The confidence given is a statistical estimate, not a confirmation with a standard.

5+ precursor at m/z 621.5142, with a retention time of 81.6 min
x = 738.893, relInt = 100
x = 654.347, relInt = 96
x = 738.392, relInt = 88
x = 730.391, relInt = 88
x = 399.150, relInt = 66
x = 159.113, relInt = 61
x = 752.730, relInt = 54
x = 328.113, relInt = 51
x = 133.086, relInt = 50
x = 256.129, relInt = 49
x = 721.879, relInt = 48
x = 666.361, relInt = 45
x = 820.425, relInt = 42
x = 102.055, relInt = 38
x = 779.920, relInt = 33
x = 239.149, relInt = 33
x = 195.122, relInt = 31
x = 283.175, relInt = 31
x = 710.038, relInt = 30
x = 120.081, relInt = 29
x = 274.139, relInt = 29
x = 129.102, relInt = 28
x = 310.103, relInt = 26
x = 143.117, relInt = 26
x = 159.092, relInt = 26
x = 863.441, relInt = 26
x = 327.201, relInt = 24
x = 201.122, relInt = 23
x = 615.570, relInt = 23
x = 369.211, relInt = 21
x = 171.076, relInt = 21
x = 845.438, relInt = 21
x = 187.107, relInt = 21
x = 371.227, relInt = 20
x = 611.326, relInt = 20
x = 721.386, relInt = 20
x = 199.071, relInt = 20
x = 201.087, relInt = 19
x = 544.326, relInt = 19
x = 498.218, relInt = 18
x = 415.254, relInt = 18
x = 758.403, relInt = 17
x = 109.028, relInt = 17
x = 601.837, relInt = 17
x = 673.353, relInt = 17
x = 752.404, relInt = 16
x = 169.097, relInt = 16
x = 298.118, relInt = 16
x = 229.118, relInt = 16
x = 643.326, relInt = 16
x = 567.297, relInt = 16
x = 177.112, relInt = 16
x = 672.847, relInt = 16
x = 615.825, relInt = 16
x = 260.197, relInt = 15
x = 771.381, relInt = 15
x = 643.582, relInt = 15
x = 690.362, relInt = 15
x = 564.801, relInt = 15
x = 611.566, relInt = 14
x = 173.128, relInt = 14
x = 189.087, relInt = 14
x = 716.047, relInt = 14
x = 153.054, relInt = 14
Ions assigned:
260.197,y2 +LK
195.122,y3++ +E
544.326,y9++
601.837,y10++ +D
666.361,y11++ +E
730.391,y12++ +Q
779.920,y13++ +V
845.438,y14++ +M
758.403,y19+++
820.425,y20+++ +W
863.441,y21+++ +E
129.102,y1-H2O
371.227,y3-H2O
721.386,y12-H2O++
721.879,y12-NH3++
199.071,b2-H2O
328.113,b3-H2O
399.150,b4-H2O
498.218,b5-H2O
102.055,a1
189.087,a2
159.092,imm W
Interpretation: ESEAVEWQQKAQMVQEDLEKTRAELK [0.90]
PTMs: none
Organism: Homo sapiens
Order not shown by the fragments: E1-V5, Q8-Q12, L18-A23, L25-K26

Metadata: Source species: Homo sapiens. The proteins were cleaved with trypsin. The data were collected using HCD fragmentation.